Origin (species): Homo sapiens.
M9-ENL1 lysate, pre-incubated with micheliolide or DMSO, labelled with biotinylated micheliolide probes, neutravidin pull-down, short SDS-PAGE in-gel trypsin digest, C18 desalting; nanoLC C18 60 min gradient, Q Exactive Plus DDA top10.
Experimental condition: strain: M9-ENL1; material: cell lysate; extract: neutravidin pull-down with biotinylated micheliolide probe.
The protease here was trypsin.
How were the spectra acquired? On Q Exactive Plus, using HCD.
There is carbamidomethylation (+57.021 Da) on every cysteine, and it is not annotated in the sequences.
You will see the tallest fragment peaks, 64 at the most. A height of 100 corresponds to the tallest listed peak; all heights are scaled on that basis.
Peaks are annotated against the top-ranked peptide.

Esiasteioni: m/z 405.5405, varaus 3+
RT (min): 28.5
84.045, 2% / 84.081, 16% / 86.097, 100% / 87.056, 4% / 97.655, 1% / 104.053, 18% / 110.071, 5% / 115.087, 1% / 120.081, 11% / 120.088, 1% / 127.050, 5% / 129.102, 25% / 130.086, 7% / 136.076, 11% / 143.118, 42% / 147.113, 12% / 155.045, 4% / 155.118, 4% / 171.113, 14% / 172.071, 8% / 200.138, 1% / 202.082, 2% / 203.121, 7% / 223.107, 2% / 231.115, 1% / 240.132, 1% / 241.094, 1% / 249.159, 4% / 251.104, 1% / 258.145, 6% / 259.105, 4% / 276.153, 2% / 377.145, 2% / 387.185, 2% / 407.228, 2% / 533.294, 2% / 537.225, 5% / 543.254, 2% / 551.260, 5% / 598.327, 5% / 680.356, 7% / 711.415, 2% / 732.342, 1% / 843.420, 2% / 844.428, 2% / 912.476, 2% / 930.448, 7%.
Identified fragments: {"y(1)": 147.11, "y(2)": 276.15, "y(4)": 533.29, "y(5)": 680.36, "y(6)": 843.42, "y(7)": 930.45, "y(9)++": 551.26, "b(2)": 171.11, "y(1)-H2O": 129.10, "y(1)-NH3": 130.09, "y(2)-H2O": 258.15, "y(3)-H2O": 387.19, "a(2)": 143.12, "int(GN)": 172.07, "int(NS)": 202.08, "E-H2O immonium": 84.05, "K-NH3 immonium": 84.08, "L/I immonium": 86.10, "N immonium": 87.06, "F immonium": 120.08, "Y immonium": 136.08, "y(6) M+1": 844.43}
Proposed peptides:
- IGNSYFKEEK (prob. 99%)
Formula: C55H83N13O18
Calculated monoisotopic mass: 1213.5979 Da
Precursor mass error: +1.5 ppm
Cleavages seen: 8 of 9
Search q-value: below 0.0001
Source protein: Stress-induced-phosphoprotein 1 (STIP1, P31948)
Precursor neutral mass: 1213.600 Da